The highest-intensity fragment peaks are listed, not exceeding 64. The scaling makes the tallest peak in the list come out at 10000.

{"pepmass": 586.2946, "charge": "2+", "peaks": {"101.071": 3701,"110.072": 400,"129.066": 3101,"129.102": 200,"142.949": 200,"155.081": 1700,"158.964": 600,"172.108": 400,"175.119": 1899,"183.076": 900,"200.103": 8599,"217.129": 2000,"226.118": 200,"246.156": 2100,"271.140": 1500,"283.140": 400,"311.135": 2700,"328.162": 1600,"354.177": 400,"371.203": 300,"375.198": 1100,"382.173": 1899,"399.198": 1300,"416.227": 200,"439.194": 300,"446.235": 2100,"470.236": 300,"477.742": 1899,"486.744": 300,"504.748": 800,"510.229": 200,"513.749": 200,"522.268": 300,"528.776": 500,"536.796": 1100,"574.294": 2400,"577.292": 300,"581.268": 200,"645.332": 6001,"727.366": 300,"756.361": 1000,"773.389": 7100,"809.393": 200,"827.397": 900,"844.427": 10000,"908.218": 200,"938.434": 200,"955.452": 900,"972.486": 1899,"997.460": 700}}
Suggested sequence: GAAQAQAQAEAR
Probability: 0.99
Close rivals: nothing close
Molecular formula: C46H78N18O18 | Share of listed intensity explained: 85% | Bond coverage: 10 of 11 | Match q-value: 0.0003 | Source protein: Neurofilament heavy polypeptide (Nefh, P19246) | Organism: Mus musculus | Observed mass: 1170.575 Da | Peptide ends: one end was not made by the enzyme | Residues whose order the peaks leave open: G1-A2
Peak labels: y_8 (844.427) | b_3 (200.103) | y_7 (773.389) | y_6 (645.332) | a_2 (101.071) | b_2 (129.066) | b_4-NH3 (311.135) | y_5 (574.294) | y_2 (246.156) | y_4 (446.235) | y_1 (175.119) | b_5-NH3 (382.173) | y_9-H2O 2+ (477.742) | y_9 (972.486) | b_4 (328.162) | internal AAQ (271.140) | b_5 (399.198) | y_3 (375.198) | y_7-NH3 (756.361) | y_8-NH3 (827.397) | y_9-NH3 (955.452) | a_3 (172.108) | a_5 (371.203) | y_9 2+ (486.744) | y_10 2+ (522.268) | parent-H2O 2+ (577.292) | b_6-NH3 (510.229) | y_10-NH3 2+ (513.749) | b_7-NH3 (581.268)

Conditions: organism=Mus musculus. Sample details: material: brain. Cleavage enzyme: trypsin. The spectra were recorded on Q Exactive.